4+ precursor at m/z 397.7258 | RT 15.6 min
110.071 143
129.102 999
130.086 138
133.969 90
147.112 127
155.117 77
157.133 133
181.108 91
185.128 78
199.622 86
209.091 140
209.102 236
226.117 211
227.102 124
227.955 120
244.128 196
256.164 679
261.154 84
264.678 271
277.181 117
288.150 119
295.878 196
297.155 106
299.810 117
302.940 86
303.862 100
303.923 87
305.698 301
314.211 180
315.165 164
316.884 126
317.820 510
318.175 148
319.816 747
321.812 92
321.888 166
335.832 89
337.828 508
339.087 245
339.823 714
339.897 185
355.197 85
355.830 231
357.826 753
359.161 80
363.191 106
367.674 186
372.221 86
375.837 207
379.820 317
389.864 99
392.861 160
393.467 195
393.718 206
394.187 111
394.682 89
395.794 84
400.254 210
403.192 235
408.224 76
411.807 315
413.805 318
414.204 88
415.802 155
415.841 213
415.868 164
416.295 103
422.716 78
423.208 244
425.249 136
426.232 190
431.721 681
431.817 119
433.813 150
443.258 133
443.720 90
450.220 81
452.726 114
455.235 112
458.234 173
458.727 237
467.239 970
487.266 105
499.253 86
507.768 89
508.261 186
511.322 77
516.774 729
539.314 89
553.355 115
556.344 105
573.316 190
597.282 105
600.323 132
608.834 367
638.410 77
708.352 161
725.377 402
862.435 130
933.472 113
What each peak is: 147.112 y(1) +K, 261.154 y(2) +N, 318.175 y(3) +G, 455.235 y(4) +H, 725.377 y(6) +NR, 363.191 y(6)(2+), 862.435 y(7) +H, 431.721 y(7)(2+), 288.150 y(7)(3+), 933.472 y(8) +A, 467.239 y(8)(2+), 516.774 y(9)(2+) +V, 573.316 y(10)(2+) +I, 608.834 y(11)(2+) +A, 487.266 y(13)(3+) +DK, 244.128 b(2) +KD, 372.221 b(3) +K, 443.258 b(4) +A, 556.344 b(5) +I, 129.102 y(1)-H2O, 130.086 y(1)-NH3, 708.352 y(6)-NH3, 423.208 y(7)-NH3(2+), 458.727 y(8)-NH3(2+), 508.261 y(9)-NH3(2+), 600.323 y(11)-NH3(2+), 226.117 b(2)-H2O, 227.102 b(2)-NH3, 355.197 b(3)-NH3, 425.249 b(4)-H2O, 426.232 b(4)-NH3, 539.314 b(5)-NH3, 393.467 p-NH3(4+), 315.165 DKA internal, 110.071 Imm-H, 393.718 p-NH3(4+)+i
Putative IDs:
  KDKAIVAHNRHGNK	0.99
Mods: none | Molecular formula: C67H114N26O19 | Intensity explained: 41% | From protein: Platelet endothelial cell adhesion molecule (PECAM1, P16284) | Stretches of unproven order: N9-R10

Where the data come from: The analysed material came from Homo sapiens. Sample conditions: material: tumor tissue; clinical group: clear cell renal cell carcinoma; extract: HLA class II peptides (Tü39 and L243 immunoprecipitation). Digestion enzyme: none used. The fragmentation method was HCD, and the measurements were made on LTQ Orbitrap.